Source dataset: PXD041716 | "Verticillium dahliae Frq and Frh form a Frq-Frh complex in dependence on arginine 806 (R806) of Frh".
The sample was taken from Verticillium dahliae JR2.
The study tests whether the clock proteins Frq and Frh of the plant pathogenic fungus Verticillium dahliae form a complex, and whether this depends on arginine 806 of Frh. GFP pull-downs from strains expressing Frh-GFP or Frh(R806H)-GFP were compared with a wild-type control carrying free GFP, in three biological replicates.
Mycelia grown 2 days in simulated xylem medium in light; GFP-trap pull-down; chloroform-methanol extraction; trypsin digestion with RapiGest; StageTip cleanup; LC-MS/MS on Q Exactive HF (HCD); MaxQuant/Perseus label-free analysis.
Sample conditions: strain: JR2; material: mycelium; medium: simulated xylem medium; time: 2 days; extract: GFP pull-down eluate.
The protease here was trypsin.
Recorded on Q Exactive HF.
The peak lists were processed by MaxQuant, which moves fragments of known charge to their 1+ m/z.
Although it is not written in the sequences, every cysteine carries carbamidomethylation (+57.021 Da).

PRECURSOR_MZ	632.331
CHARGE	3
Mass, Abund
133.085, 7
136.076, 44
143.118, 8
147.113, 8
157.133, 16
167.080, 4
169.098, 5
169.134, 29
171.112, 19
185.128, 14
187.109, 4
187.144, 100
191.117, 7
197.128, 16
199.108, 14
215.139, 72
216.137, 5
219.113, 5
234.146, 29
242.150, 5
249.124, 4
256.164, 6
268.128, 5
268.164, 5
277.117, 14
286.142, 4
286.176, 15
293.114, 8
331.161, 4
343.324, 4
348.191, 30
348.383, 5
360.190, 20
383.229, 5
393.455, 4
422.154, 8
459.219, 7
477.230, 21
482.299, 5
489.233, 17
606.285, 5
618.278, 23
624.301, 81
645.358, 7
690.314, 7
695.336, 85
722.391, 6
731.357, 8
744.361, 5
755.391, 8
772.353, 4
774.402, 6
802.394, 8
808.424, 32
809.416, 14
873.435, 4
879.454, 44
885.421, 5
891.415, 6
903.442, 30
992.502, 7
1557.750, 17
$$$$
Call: TLAPVYEELALAFENSK 99%
Modifications: none; Formula: C87H135N19O28; Calculated mass: 1893.9724 Da; Cleavages seen: 15 of 16; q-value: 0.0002; Measured neutral mass: 1893.971 Da; Order not fixed by the main ion series: T1-L2
Annotation: 147.113 -> y1; 234.146 -> y2; 348.191 -> y3; 477.230 -> y4; 624.301 -> y5; 695.336 -> y6; 808.424 -> y7; 879.454 -> y8; 215.139 -> b2; 286.176 -> b3; 383.229 -> b4; 482.299 -> b5; 645.358 -> b6; 774.402 -> b7; 903.442 -> b8; 216.137 -> y2-H2O; 331.161 -> y3-NH3; 459.219 -> y4-H2O; 606.285 -> y5-H2O; 197.128 -> b2-H2O; 268.164 -> b3-H2O; 885.421 -> b8-H2O; 187.144 -> a2; 157.133 -> internal LA-CO; 169.098 -> internal AP; 185.128 -> internal LA; 191.117 -> internal AF-CO; 219.113 -> internal AF; 249.124 -> internal FE-CO; 256.164 -> internal ALA; 277.117 -> internal FE; 293.114 -> internal YE; 360.190 -> internal PVY; 422.154 -> internal YEE; 489.233 -> internal PVYE; 618.278 -> internal PVYEE; 731.357 -> internal PVYEEL; 136.076 -> imm Y